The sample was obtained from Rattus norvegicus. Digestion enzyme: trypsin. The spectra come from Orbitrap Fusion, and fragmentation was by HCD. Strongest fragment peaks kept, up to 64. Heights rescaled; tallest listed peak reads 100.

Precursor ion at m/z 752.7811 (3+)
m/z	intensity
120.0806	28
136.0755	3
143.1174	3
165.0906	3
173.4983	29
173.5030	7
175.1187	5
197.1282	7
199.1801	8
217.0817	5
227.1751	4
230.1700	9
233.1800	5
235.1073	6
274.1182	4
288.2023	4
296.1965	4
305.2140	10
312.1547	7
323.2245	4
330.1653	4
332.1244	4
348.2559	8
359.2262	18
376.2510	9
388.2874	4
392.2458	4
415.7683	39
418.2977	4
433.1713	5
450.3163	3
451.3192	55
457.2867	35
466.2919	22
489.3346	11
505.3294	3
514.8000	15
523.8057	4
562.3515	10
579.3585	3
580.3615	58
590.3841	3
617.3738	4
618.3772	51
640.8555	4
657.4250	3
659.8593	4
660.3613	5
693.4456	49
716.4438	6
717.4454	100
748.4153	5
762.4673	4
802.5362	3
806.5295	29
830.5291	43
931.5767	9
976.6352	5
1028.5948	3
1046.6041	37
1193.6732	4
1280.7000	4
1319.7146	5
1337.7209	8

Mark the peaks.
120.0806 = imm(F), 199.1801 = int II-CO, 217.0817 = int TD, 227.1751 = int II, 235.1073 = int FS, 305.2140 = cleaved tag, 312.1547 = int ITD-H2O, 330.1653 = int ITD, 348.2559 = a(1), 376.2510 = b(1), 451.3192 = y(1), 489.3346 = b(2), 562.3515 = y(2)-H2O, 580.3615 = y(2), 590.3841 = a(3), 618.3772 = b(3), 693.4456 = y(3), 717.4454 = b(4), 802.5362 = a(5), 806.5295 = y(4), 830.5291 = b(5), 931.5767 = b(6), 976.6352 = y(6), 1028.5948 = b(7)-H2O, 1046.6041 = b(7), 1193.6732 = b(8), 1280.7000 = b(9), 1319.7146 = b(10)-H2O, 1337.7209 = b(10)

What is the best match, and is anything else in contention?
1) [+304.2071]-ALEVITDFSGIILEK[+304.2071] (prob. 99%)

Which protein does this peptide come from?
General transcription factor IIIC subunit 3 (Gtf3c3, D4A7Q9), residues 342 to 356.

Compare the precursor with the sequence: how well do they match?
Compared with the calculated m/z (752.7831), the error amounts to -2.6 ppm.

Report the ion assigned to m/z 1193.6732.
m/z 1193.6732 represents b(8), namely the first 8 residues (ALEVITDF), charge 1+.

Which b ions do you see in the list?
b1, b2, b3, b4, b5, b6, b7, b8, b9 and b10.